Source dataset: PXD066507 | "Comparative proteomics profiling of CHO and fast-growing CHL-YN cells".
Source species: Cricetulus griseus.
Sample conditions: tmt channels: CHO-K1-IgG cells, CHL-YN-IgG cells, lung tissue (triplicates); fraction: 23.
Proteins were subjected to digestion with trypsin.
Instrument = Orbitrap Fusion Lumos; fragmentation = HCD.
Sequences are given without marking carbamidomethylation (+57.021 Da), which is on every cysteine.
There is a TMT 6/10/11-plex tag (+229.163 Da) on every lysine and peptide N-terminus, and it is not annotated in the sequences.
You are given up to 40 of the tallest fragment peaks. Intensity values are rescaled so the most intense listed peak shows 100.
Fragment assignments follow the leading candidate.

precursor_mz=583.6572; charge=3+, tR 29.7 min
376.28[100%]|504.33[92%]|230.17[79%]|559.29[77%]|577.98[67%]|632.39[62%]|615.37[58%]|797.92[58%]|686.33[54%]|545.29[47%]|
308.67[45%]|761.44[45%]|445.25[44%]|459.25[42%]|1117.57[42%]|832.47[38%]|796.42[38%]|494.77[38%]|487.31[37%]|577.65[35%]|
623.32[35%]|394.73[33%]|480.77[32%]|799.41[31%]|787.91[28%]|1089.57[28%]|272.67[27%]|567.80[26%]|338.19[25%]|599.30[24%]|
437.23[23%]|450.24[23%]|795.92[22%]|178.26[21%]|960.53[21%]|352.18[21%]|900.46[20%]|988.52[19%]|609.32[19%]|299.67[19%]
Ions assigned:
376.28	y1 +K
504.33	y2 +Q
632.39	y3 +Q
761.44	y4 +E
832.47	y5 +A
308.67	b3++ +DRD
352.18	b4++ +S
459.25	b6++ +LT
988.52	b7 +A
494.77	b7++
1117.57	b8 +E
559.29	b8++
623.32	b9++ +Q
487.31	y2-NH3
615.37	y3-NH3
599.30	b3-NH3
686.33	b4-NH3
799.41	b5-NH3
900.46	b6-NH3
450.24	b6-H2O++
960.53	a7
1089.57	a8
577.65	prec-H2O+++
577.98	prec-NH3+++
230.17	cleaved tag
Interpretation: DRDSLTAEQQK
Assignment confidence: confident, 99%
Mods: only the fixed ones; Elemental formula: C67[13C]8H127N19[15N]2O26; Precursor error: +1.6 ppm; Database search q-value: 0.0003; Observed mass: 1747.950 Da; Stretches of unproven order: D1-D3, L5-T6